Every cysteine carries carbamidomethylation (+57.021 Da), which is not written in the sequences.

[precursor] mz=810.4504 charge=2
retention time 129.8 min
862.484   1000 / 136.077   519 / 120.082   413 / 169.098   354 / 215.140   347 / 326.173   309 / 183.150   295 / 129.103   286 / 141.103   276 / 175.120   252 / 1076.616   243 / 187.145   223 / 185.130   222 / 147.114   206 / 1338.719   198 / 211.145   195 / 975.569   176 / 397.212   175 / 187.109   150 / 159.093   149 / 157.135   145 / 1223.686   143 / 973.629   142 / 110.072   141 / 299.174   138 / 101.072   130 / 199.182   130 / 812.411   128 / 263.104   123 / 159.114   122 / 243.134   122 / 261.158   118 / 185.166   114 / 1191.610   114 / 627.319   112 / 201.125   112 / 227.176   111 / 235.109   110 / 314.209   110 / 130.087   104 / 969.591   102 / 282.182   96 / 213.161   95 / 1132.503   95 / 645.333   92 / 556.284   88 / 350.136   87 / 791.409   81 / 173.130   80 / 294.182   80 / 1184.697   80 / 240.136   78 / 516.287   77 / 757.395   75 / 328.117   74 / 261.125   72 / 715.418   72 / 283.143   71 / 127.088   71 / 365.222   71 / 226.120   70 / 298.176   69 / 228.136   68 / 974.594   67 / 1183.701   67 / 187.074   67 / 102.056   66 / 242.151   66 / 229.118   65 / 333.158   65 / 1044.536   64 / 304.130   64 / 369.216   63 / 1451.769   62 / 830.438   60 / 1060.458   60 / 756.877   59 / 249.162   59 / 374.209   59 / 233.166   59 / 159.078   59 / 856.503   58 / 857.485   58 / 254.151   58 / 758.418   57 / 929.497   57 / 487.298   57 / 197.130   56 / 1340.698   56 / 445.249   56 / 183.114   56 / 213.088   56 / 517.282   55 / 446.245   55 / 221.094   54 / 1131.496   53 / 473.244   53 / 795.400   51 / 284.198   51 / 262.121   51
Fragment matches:
  175.120 y1 +R
  862.484 y8
  975.569 y9 +I
  1076.616 y10 +T
  1223.686 y11 +F
  1338.719 y12 +D
  169.098 b2 +AP
  282.182 b3 +I
  397.212 b4 +D
  645.333 b6 +FT
  758.418 b7 +I
  374.209 y7-H2O(2+)
  627.319 b6-H2O
  141.103 a2
  369.216 a4
  226.120 internal PAG
  242.151 internal AGI
  326.173 internal PID
  473.244 internal PIDF
  120.082 immonium F
  136.077 immonium Y
Suggested sequence: APIDFTIPAGIVYSR, 0.99
Theoretical neutral mass: 1618.8719 Da
Error: +8.9 ppm
Matched intensity: 38%
Cleavages seen: 7 of 14
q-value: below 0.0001
Source protein: Ribosome assembly factor mrt4 (MRT4, Q5AC00)
Taxon: Candida albicans
Measured neutral mass: 1618.886 Da
Stretches of unproven order: A1-P2, P8-S14

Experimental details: The sample originates from Candida albicans. Recorded for this sample: material: isolated mitochondria; extract: FASP trypsin digest. The enzyme used for digestion was trypsin. Acquired on LTQ Orbitrap Elite with HCD.